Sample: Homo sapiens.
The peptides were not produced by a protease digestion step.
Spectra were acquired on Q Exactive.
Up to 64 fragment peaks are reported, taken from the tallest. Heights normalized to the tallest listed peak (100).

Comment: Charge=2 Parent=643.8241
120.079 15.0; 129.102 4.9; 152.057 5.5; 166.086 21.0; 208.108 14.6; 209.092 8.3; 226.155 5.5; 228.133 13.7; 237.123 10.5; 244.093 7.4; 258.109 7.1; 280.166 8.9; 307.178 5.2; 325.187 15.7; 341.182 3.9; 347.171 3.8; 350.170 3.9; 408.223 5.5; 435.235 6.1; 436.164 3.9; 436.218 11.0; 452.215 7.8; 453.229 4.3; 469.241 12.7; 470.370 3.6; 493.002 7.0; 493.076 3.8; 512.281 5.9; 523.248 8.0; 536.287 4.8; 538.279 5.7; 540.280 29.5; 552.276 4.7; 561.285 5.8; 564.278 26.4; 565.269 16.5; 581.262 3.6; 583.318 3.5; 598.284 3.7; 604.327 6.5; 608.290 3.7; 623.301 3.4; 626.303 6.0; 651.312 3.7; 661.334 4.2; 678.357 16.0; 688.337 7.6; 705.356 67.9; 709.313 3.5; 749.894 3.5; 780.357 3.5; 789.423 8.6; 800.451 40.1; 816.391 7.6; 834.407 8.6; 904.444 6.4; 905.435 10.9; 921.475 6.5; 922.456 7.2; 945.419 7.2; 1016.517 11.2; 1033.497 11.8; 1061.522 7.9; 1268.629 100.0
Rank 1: QPVQEPKDQAF [99%]
Mods: none
Precursor error: +2.6 ppm
Share of listed intensity explained: 57%
Bond coverage: 7 of 10
Taxon: Homo sapiens
Precursor neutral mass: 1285.634 Da
Order not fixed by the main ion series: Q1-P2, P6-D8
Fragment annotation: 120.079: immonium F | 166.086: y1 | 208.108: b2-H2O | 209.092: b2-NH3 | 226.155: internal-PK | 228.133: internal-VQ | 237.123: y2 | 244.093: internal-DQ | 258.109: internal-QE | 307.178: b3-H2O | 325.187: b3 | 341.182: internal-PKD | 347.171: y3-H2O | 435.235: b4-H2O | 436.218: b4-NH3 | 469.241: internal-PKDQ | 540.280: internal-PKDQA | 552.276: b10-H2O^2 | 561.285: b10^2 | 564.278: b5-H2O | 565.269: b5-NH3 | 661.334: b6-H2O | 688.337: y6-NH3 | 705.356: y6 | 789.423: b7-H2O | 816.391: y7-H2O | 834.407: y7 | 904.444: b8-H2O | 905.435: b8-NH3 | 922.456: b8 | 945.419: y8-NH3 | 1033.497: b9-NH3 | 1061.522: y9